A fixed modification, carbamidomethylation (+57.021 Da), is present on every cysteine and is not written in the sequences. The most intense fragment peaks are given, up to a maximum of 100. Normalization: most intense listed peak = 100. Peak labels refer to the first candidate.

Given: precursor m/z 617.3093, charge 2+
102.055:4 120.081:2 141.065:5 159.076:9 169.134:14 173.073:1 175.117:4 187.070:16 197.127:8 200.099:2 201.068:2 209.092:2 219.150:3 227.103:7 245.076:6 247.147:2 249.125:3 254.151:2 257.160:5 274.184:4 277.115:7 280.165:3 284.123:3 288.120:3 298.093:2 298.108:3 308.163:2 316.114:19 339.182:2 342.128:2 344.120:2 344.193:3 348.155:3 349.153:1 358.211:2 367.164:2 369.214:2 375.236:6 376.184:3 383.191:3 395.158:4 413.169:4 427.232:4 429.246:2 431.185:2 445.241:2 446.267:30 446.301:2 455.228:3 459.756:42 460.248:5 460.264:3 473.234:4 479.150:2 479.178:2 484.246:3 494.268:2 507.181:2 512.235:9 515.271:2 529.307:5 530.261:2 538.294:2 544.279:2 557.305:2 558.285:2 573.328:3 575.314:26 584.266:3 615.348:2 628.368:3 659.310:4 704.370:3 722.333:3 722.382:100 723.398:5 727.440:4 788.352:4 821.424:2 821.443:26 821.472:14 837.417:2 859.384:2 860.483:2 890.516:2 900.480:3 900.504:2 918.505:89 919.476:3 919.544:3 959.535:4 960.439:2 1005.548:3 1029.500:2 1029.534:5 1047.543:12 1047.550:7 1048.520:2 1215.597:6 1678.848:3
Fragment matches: [(175.117, "y1 +R"), (274.184, "y2 +V"), (375.236, "y3 +T"), (446.267, "y4 +A"), (575.314, "y5 +E"), (722.382, "y6 +F"), (821.443, "y7 +V"), (918.505, "y8 +P"), (459.756, "y8 2+"), (1047.550, "y9 +E"), (187.070, "b2 +AD"), (316.114, "b3 +E"), (413.169, "b4 +P"), (512.235, "b5 +V"), (659.310, "b6 +F"), (788.352, "b7 +E"), (859.384, "b8 +A"), (960.439, "b9 +T"), (257.160, "y2-NH3"), (358.211, "y3-NH3"), (429.246, "y4-NH3"), (557.305, "y5-H2O"), (558.285, "y5-NH3"), (704.370, "y6-H2O"), (900.504, "y8-H2O"), (1029.534, "y9-H2O"), (515.271, "y9-H2O 2+"), (298.108, "b3-H2O"), (395.158, "b4-H2O"), (159.076, "a2"), (288.120, "a3"), (484.246, "a5"), (169.134, "PV-CO internal"), (197.127, "PV internal"), (209.092, "EP-H2O internal"), (219.150, "VF-CO internal"), (227.103, "EP internal"), (245.076, "DE internal"), (247.147, "VF internal"), (249.125, "FE-CO internal"), (277.115, "FE internal"), (342.128, "DEP internal"), (344.193, "PVF internal"), (348.155, "FEA internal"), (376.184, "VFE internal"), (473.234, "EPVF internal"), (544.279, "PVFEA internal"), (102.055, "immonium E"), (120.081, "immonium F"), (349.153, "FEA internal iso1"), (460.264, "y8 2+ iso1"), (723.398, "y6 iso1")]
Assignment: ADEPVFEATVR [99%]
Elemental formula: C54H84N14O19
Calculated mass: 1232.6037 Da
Precursor error: +0.3 ppm
Intensity explained: 79%
Bond coverage: 9 of 10
Neutral mass: 1232.604 Da
Order not fixed by the main ion series: A1-D2

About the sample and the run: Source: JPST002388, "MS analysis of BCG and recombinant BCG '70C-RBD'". Recorded for this sample: organism: Mycobacterium bovis BCG; medium: Sauton medium; extract: SDS-PAGE gel band, in-gel trypsin digest. The sample was digested using trypsin. The mass spectrometer used for acquisition was TripleTOF 5600.